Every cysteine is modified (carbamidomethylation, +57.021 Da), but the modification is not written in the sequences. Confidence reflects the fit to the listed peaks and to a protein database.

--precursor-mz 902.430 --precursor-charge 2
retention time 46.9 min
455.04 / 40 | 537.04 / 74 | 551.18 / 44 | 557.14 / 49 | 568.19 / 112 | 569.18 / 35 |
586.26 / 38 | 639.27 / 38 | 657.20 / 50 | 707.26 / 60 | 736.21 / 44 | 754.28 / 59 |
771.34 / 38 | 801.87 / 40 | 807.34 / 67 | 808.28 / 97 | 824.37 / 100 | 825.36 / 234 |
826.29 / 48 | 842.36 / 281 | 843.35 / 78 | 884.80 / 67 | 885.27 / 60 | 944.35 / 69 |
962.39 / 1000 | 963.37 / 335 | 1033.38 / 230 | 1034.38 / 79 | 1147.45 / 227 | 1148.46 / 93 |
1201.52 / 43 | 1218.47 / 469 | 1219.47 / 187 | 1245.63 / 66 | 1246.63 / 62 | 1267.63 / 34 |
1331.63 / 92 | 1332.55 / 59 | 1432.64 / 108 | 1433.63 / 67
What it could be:
1) SGNITIANAPGTGICDDK, confident, 99%
Calculated mass: 1802.8469 Da; Cleavages seen: 9 of 17; Neutral mass: 1802.845 Da
Fragment matches: 455.04 -> b5-H2O, 537.04 -> y4, 568.19 -> b6-H2O, 586.26 -> b6, 639.27 -> b7-H2O, 657.20 -> b7, 707.26 -> y6, 754.28 -> b8-NH3, 771.34 -> b8, 808.28 -> y7, 824.37 -> b9-H2O, 825.36 -> b9-NH3, 826.29 -> b9-NH3 iso1, 842.36 -> b9, 843.35 -> b9 iso1, 944.35 -> y9-H2O, 962.39 -> y9, 963.37 -> y9 iso1, 1033.38 -> y10, 1034.38 -> y10 iso1, 1147.45 -> y11, 1148.46 -> y11 iso1, 1201.52 -> y12-NH3, 1218.47 -> y12, 1219.47 -> y12 iso1, 1267.63 -> b14, 1331.63 -> y13, 1332.55 -> y13 iso1, 1432.64 -> y14, 1433.63 -> y14 iso1

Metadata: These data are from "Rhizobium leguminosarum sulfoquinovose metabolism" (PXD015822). Sampled organism(s): Rhizobium cf. leguminosarum. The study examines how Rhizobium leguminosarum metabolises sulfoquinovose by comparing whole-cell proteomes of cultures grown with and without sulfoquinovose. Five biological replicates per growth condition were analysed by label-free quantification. Digested with trypsin. Data were collected with CID fragmentation on LTQ Orbitrap Elite. Fragments were measured at unit resolution, so match them within 0.5 m/z.